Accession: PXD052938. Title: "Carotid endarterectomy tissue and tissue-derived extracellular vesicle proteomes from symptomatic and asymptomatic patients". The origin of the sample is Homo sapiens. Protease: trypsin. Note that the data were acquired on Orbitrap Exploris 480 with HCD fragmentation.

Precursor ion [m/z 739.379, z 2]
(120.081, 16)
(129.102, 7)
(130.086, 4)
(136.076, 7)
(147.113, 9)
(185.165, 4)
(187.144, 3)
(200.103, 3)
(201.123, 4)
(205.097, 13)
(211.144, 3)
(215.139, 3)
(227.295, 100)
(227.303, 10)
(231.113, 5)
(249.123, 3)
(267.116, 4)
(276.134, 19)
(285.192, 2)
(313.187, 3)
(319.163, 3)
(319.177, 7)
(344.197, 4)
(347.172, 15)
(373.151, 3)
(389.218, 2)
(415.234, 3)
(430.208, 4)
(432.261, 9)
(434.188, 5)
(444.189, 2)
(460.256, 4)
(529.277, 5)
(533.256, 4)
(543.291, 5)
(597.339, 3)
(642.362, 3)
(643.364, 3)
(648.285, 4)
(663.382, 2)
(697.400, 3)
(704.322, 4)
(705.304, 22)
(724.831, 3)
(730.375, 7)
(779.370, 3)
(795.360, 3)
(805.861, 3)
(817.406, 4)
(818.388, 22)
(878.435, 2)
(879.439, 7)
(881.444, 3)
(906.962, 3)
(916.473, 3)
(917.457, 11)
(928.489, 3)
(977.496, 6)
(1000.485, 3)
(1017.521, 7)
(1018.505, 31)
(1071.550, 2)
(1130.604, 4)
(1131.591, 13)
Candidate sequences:
1. FGAALTVLGDVN[Deamidated]GDK, probability 0.98
Modified residues: deamidation on N12 | Molecular formula: C65H104N16O23 | Calculated mass: 1476.7460 Da | Bonds covered: 12 of 14 | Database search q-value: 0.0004
Assigned peaks: 147.113 [y1] | 319.163 [y3] | 434.188 [y4] | 533.256 [y5] | 648.285 [y6] | 705.304 [y7] | 818.388 [y8] | 917.457 [y9] | 1018.505 [y10] | 1131.591 [y11] | 205.097 [b2] | 276.134 [b3] | 347.172 [b4] | 460.256 [b5] | 129.102 [y1-H2O] | 130.086 [y1-NH3] | 1000.485 [y10-H2O] | 543.291 [b6-H2O] | 642.362 [b7-H2O] | 319.177 [a4] | 432.261 [a5] | 730.375 [parent-H2O++] | 187.144 [internal LT-CO] | 200.103 [internal GAA] | 201.123 [internal TV] | 215.139 [internal LT] | 313.187 [internal GAAL] | 120.081 [imm(F)]